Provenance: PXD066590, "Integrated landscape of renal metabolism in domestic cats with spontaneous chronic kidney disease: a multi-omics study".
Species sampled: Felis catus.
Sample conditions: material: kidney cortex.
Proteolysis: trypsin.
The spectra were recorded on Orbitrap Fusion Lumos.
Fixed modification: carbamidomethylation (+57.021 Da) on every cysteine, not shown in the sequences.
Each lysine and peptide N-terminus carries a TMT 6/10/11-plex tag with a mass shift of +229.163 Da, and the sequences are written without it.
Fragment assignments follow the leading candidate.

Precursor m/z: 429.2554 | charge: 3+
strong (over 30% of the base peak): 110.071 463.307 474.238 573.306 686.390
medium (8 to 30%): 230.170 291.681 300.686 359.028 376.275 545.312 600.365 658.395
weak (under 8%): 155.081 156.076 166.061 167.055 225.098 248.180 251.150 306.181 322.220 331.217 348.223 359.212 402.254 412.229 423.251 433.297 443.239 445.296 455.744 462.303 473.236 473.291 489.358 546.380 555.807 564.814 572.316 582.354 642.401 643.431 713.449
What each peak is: 474.238: b2; 463.307: y2; 573.306: b3; 110.071: immonium H; 686.390: b4; 600.365: y3; 376.275: y1; 230.170: tag ion; 300.686: y3(2+); 291.681: y3-18(2+); 545.312: a3; 658.395: a4; 359.212: b1; 582.354: y3-18; 423.251: prec-18(3+); 445.296: y2-18; 225.098: int HS; 455.744: b6(2+); 251.150: int LH; 713.449: y4; 331.217: a1; 412.229: b5(2+); 348.223: y4-18(2+)
Possible identities:
#1 EDVLHSK | near certain, 99%
Modified residues: only the fixed ones; Explained intensity: 90%; Bond coverage: 6 of 6; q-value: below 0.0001; Protein match: LDL receptor related protein associated protein 1 (LRPAP1, A0ABI7ZB08); Species: Felis catus; Precursor neutral mass: 1284.744 Da